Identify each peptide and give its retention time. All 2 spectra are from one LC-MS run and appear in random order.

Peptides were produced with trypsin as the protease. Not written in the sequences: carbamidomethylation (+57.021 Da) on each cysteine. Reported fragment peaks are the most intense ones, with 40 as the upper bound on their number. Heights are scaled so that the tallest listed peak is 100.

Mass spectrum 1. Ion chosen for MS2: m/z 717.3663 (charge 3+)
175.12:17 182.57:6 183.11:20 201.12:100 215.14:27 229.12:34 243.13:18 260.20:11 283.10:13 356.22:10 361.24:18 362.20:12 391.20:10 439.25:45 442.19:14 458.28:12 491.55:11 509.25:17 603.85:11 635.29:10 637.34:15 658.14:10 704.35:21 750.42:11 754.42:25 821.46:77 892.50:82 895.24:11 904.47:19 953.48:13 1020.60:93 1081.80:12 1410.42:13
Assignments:
201.12  a_2
1020.60  y_9
892.50  y_8
821.46  y_7
229.12  b_2
754.42  y_14 2+
904.47  y_17 2+
175.12  y_1
509.25  y_4
637.34  y_5
750.42  y_6
603.85  y_11 2+
Rank 1: VENGNEATESVKAAIKNGYR
Est. probability: 0.99
RT (min): 42.7

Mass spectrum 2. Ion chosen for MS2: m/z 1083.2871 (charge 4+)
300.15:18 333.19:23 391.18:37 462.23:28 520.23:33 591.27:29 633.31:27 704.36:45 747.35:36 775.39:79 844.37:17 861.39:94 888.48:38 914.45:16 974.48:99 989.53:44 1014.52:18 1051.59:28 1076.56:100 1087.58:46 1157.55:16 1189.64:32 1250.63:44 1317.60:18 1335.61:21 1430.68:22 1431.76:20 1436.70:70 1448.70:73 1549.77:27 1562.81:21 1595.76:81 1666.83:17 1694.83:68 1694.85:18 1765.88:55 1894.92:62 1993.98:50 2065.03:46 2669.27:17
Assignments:
974.48  y_8
861.39  y_7
1595.76  b_13
775.39  y_13 2+
1448.70  b_12
1436.70  y_12
1694.83  b_14
1894.92  b_16
1765.88  b_15
1993.98  b_17
2065.03  b_18
1250.63  y_10
391.18  y_3
747.35  y_6
520.23  y_4
1549.77  y_13
633.31  y_5
1430.68  b_12-H2O
1335.61  b_11
1317.60  b_11-H2O
300.15  internal VAE
844.37  y_7-NH3
1666.83  a_14
914.45  b_7
Rank 1: KHQPYPYGNYSIFVAEVASTTNEALLGEYLLNNLEDEK
Est. probability: 0.99
RT (min): 82.2